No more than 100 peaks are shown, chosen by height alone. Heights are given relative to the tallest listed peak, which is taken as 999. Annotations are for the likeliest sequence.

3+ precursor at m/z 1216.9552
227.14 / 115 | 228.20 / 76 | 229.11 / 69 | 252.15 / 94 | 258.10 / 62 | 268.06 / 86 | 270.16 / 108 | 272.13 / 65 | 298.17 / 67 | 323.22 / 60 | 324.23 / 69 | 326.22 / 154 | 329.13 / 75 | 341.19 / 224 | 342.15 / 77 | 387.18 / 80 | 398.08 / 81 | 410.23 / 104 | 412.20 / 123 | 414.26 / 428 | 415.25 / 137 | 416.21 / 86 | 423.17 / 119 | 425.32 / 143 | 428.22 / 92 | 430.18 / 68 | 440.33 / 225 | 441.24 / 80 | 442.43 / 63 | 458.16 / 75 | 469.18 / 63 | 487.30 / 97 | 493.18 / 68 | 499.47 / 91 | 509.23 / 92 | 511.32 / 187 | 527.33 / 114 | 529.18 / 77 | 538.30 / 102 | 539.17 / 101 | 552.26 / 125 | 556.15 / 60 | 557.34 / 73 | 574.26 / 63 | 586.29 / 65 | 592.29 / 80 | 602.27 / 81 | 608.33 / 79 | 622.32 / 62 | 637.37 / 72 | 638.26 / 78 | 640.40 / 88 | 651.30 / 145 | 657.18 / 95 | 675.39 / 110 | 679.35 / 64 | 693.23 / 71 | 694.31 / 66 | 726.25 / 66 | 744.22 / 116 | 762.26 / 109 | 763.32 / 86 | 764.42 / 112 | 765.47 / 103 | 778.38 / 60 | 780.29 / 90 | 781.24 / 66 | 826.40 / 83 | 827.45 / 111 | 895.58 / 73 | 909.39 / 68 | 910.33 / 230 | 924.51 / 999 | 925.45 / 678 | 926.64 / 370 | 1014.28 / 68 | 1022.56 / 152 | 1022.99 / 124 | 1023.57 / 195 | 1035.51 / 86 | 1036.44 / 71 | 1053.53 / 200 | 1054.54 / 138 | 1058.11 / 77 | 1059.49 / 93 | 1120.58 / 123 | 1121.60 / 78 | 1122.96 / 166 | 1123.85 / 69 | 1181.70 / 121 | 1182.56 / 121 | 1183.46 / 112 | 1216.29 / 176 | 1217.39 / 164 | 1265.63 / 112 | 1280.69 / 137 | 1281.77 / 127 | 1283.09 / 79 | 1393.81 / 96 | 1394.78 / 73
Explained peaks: y_4 = 414.26, y_4 M+1 = 415.25, b_5-H2O = 430.18, y_10^2 = 527.33, b_7-H2O = 574.26, b_7 = 592.29, y_6 = 602.27, b_8 = 693.23, b_9-H2O = 762.26, b_9 = 780.29, y_8 = 827.45, y_9 = 924.51, y_9 M+1 = 925.45, y_19^2 = 1022.56, y_10-H2O = 1035.51, y_10-H2O M+1 = 1036.44, y_10 = 1053.53, y_10 M+1 = 1054.54, y_20^2 = 1058.11, b_13 = 1120.58, b_13 M+1 = 1121.60, y_11 = 1181.70, y_12 = 1280.69, y_12 M+1 = 1281.77, y_13 = 1393.81, y_13 M+1 = 1394.78
Top candidate: ASSDSGSTSPTAAVSVEAPEPVEVIVKEPPQSTPAVK
Estimated probability: 0.99
PTMs: none; Chemical formula: C157H258N40O59; Precursor mass error: +0.5 ppm; Bond coverage: 14 of 36; Neutral mass: 3647.844 Da; Order not shown by the fragments: A1-S7, P10-A13, V14-E17, P19-V24, P30-Q31, S32-T33, P34-K37

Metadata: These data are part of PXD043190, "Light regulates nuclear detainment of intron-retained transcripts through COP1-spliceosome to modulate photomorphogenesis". Taxonomy: Arabidopsis thaliana. Experimental condition: genotype: DCS6 overexpression (YFP tag); treatment: immunoprecipitation bait DCS6 (YFP tag). Protease for the digest: trypsin. Data were collected with HCD fragmentation on Orbitrap Fusion. The fragment scans are low resolution (about ±0.5 m/z).